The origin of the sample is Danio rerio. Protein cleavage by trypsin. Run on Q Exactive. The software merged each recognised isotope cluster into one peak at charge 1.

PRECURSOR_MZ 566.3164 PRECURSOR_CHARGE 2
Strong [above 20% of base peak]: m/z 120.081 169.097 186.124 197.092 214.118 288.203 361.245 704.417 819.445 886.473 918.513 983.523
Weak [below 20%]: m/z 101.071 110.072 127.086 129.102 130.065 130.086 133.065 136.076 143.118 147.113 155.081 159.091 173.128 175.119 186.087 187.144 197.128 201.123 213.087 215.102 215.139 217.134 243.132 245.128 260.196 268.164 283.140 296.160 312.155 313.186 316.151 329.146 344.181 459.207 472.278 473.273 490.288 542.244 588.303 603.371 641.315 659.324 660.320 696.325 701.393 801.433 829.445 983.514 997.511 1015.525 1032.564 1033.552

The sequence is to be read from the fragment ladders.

The precursor at m/z 566.3164, charge 2+, has a neutral mass of 1130.618 Da.

y fragments, read from the C-terminus, starting with one water and one proton (19.018):
y1 147.113: +128.095 = K
y2 260.196: +113.083 = L/I
y3 361.245: +101.049 = T
y4 490.288: +129.043 = E
y5 603.371: +113.083 = L/I
y6 704.417: +101.046 = T
y7 819.445: +115.028 = D
y8 918.513: +99.068 = V
y9 1032.564: +114.051 = N
Final y -> MH+: 99.06 = V

b series, reading in from the N-terminus, initial value a proton (1.007):
b2 214.118: +213.111 = tentatively G + R, or N + V, order unknown
b3 313.186: +99.068 = V

Result: VNVDTLETLK, 1130.618 Da (calculated). These steps cannot tell L from I.

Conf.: 0.99
Labelled peaks:
y(1)-H2O 129.102
y(1)-NH3 130.086
y(1) 147.113
a(2) 186.124
int TL-CO 187.144
b(2)-NH3 197.092
int TL-H2O 197.128
b(2) 214.118
int VD 215.102
int TL 215.139
int LE 243.132
y(2) 260.196
b(3)-NH3 296.160
b(3) 313.186
int VDT 316.151
int NVD 329.146
int TLE 344.181
y(3) 361.245
int DTLE 459.207
y(4)-H2O 472.278
y(4) 490.288
y(5) 603.371
y(6) 704.417
y(7)-H2O 801.433
y(7) 819.445
y(8) 918.513
y(9)-NH3 1015.525
y(9) 1032.564